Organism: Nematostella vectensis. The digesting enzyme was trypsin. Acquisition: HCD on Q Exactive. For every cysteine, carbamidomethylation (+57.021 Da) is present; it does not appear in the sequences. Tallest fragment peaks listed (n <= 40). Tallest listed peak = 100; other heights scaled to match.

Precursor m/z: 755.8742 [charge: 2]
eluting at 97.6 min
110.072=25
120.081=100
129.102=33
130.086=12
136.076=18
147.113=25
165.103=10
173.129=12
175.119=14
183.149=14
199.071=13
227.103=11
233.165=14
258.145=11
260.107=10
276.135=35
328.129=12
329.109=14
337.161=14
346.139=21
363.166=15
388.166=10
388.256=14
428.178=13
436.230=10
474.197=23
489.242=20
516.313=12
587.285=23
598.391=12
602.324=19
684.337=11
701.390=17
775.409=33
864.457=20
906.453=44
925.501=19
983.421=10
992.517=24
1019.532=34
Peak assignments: y1 (147.113); y3 (388.256); y4 (516.313); y6 (775.409); y7 (906.453); y8 (1019.532); y1-H2O (129.102); y1-NH3 (130.086); y2-NH3 (258.145); b2-H2O (199.071); b3-H2O (346.139); b4-H2O (474.197); b5-H2O (587.285); int. MQ (260.107); int. FQ (276.135); int. SFQ (363.166); int. MQQ (388.166); imm. F (120.081)
Best hit: ESFQLMMQQIQK (99%)
Molecular formula: C65H107N17O20S2 | Intensity explained: 58% | Bond coverage: 6 of 11 | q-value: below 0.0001 | Measured neutral mass: 1509.734 Da